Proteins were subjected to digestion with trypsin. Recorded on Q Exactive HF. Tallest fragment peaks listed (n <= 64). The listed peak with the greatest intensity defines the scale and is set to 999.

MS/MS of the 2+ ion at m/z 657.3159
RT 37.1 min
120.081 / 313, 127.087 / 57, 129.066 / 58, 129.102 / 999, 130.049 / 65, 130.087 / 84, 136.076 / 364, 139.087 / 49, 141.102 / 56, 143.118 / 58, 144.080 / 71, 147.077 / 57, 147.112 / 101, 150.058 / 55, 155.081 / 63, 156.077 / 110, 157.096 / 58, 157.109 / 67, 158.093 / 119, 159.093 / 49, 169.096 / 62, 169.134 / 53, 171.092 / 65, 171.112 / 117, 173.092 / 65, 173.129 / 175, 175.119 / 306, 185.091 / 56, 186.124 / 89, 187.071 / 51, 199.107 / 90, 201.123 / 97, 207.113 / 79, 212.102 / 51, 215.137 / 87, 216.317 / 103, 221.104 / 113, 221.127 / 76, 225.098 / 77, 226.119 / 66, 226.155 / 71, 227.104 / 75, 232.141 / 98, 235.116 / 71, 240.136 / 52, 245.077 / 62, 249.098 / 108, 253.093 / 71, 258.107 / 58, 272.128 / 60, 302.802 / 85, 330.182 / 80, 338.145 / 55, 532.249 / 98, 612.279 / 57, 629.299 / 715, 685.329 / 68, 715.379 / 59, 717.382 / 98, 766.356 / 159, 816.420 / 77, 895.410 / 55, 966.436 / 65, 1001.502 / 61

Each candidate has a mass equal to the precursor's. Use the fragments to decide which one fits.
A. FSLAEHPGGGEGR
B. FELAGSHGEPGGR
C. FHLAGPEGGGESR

The answer is A. Matches among the b and y ions: 8 for A, 2 for B and 1 for C.

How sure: very high
Assigned peaks:
imm. F: 120.08
y1-H2O: 157.11
y1-NH3: 158.09
y1: 175.12
a2: 207.11
int(PGG): 212.10
y2: 232.14
b3-H2O: 330.18
int(AEH): 338.15
y6: 532.25
y7-NH3: 612.28
y7: 629.30
b6: 685.33
y8: 766.36
y9: 895.41
y10: 966.44